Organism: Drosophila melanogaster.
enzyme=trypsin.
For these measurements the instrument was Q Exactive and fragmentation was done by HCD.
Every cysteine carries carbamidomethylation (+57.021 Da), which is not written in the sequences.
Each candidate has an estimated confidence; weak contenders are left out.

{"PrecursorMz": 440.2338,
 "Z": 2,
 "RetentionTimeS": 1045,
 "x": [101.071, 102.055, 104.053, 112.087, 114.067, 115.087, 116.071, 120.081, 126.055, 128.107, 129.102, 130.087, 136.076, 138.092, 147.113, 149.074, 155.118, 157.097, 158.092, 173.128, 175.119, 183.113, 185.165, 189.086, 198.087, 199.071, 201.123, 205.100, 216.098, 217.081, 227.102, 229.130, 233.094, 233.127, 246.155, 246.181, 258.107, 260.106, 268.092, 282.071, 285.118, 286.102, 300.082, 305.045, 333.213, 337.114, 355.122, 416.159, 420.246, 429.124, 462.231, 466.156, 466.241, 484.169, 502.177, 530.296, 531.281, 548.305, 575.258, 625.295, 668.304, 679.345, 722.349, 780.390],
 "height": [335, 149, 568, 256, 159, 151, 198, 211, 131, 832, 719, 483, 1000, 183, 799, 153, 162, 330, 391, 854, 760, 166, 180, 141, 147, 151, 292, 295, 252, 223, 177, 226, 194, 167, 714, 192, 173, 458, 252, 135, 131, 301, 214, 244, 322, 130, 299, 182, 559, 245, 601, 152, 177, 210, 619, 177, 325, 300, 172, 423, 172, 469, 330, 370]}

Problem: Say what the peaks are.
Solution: y1 (147.113); y2 (246.181); y3 (333.213); y4 (420.246); y5 (548.305); y6 (679.345); y7 (780.390); b2 (201.123); y1-H2O (129.102); y1-NH3 (130.087); y5-H2O (530.296); y5-NH3 (531.281); b2-H2O (183.113); a2 (173.128); Imm-Q (101.071); Imm-M (104.053)

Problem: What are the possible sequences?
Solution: VTMQSSVK
Assignment confidence: 0.99